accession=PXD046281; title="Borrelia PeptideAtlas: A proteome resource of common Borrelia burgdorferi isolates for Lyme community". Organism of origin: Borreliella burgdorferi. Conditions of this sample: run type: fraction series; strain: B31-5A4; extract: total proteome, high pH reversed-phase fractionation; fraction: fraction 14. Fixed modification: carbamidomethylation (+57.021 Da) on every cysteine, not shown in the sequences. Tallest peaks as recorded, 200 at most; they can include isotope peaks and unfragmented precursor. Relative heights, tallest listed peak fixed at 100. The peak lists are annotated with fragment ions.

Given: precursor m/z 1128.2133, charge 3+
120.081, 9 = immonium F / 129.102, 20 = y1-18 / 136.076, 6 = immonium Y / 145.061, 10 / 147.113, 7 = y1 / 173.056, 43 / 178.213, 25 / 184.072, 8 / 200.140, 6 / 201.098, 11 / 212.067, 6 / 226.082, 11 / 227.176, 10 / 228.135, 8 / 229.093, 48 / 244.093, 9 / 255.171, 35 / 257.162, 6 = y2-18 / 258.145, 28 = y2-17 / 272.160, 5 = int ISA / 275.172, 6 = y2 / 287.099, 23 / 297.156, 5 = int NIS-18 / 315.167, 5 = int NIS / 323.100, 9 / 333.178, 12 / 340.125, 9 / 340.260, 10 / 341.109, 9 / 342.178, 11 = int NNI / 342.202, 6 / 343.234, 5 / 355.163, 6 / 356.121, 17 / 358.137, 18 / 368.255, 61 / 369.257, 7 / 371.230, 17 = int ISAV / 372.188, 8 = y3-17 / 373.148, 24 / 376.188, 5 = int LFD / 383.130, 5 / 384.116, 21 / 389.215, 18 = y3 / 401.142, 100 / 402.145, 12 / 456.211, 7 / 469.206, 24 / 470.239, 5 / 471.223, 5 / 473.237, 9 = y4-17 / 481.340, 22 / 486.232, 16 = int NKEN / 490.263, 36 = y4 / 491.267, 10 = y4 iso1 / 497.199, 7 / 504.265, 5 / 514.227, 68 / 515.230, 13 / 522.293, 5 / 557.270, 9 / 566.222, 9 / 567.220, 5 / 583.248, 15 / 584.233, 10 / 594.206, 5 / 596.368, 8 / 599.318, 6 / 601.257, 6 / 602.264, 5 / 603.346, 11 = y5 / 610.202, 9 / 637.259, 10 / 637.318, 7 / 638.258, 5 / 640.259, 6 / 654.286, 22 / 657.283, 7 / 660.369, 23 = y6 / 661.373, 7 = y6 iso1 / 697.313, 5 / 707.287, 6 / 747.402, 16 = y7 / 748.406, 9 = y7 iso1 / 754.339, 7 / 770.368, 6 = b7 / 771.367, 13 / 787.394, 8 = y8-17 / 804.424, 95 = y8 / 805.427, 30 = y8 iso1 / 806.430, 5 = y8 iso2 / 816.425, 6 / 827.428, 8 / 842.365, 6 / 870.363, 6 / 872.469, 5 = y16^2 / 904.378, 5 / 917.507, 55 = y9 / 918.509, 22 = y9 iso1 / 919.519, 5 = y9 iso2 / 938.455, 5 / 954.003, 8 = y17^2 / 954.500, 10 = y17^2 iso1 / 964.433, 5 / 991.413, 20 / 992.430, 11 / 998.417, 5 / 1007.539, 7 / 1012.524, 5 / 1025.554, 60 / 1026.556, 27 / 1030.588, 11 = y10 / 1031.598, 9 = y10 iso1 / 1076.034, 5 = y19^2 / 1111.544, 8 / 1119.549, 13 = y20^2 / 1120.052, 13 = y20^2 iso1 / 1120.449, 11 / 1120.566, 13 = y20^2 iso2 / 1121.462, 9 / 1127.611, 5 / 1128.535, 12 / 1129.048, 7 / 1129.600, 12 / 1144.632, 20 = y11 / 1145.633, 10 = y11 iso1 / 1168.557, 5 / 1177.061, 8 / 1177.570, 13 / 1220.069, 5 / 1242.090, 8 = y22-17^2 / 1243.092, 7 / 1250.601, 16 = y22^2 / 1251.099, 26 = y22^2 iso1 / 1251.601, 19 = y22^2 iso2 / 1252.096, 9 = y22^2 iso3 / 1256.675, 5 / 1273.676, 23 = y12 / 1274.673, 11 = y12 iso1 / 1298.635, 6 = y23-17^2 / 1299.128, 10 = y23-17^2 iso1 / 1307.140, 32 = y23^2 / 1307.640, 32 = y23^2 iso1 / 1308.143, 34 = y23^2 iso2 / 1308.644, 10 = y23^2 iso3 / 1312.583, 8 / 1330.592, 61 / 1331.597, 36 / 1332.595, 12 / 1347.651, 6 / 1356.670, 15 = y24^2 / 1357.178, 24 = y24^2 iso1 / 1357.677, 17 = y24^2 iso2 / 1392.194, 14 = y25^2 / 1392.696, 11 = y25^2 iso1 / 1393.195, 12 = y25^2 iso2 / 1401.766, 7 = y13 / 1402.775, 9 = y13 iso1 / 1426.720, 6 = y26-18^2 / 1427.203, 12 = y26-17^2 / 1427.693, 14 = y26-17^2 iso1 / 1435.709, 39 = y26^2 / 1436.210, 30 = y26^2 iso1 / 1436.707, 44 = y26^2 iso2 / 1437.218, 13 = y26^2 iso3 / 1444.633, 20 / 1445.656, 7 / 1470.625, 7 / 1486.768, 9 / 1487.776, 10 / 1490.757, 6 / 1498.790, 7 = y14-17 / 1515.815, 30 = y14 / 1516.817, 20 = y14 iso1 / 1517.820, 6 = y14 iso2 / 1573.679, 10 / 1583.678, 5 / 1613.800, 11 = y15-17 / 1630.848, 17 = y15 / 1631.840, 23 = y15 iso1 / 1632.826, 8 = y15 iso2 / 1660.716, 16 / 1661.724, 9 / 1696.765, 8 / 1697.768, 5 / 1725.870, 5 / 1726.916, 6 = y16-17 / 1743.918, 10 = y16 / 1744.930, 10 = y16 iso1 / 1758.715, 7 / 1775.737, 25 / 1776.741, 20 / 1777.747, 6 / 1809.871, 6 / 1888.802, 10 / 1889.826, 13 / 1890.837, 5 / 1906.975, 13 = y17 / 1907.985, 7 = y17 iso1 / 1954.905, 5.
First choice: [+42.0106]-ENNISAVLFDSEDYLDNKENIIGSGITNQK
Probability correct: 99%
Mods: acetylation on the N-terminus; Molecular formula: C145H228N38O55; Monoisotopic mass: 3381.6212 Da; Precursor error: -0.9 ppm; Measured neutral mass: 3381.618 Da